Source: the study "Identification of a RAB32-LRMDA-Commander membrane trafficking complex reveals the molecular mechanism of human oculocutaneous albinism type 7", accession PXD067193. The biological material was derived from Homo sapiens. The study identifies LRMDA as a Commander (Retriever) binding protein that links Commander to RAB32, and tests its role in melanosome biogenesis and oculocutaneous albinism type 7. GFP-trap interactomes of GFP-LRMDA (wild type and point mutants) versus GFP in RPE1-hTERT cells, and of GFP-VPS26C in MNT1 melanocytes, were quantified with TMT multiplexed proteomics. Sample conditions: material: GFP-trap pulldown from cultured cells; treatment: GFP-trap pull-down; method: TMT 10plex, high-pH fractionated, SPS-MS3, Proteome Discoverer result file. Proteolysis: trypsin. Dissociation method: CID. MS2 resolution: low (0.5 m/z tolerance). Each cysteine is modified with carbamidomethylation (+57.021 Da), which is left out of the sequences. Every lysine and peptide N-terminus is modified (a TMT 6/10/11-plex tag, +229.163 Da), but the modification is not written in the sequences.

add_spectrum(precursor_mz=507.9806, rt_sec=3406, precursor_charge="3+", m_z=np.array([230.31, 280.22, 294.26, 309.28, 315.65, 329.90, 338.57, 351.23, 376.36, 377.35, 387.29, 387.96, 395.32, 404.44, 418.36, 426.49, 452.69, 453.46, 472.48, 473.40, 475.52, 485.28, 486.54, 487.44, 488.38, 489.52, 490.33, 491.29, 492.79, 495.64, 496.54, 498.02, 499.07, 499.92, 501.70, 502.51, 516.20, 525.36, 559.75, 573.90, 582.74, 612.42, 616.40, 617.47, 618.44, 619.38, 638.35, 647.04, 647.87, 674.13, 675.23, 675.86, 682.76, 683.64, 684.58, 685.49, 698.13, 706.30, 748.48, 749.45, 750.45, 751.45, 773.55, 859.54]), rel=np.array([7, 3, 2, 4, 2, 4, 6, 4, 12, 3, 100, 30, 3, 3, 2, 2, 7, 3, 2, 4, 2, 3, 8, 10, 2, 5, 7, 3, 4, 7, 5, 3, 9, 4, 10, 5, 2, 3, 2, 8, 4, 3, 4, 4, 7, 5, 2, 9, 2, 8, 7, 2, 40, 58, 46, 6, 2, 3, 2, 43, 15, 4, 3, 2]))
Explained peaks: 376.36 = y1; 377.35 = y1 13C; 387.29 = b3^2; 487.44 = y2-18; 573.90 = b6^2; 618.44 = y3; 749.45 = y4; 750.45 = y4 13C; 773.55 = b3
Candidate: KADMLEK (prob. 0.90)
Formula: C59[13C]12H123N12[15N]3O18S
Share of listed intensity explained: 34%
Bonds covered: 3 of 6
From protein: Serine/threonine-protein kinase 38 (STK38, Q15208)
Location: 122-128
Taxon: Homo sapiens
Neutral mass: 1520.920 Da
Residues the ladder does not order: K1-D3, L5-E6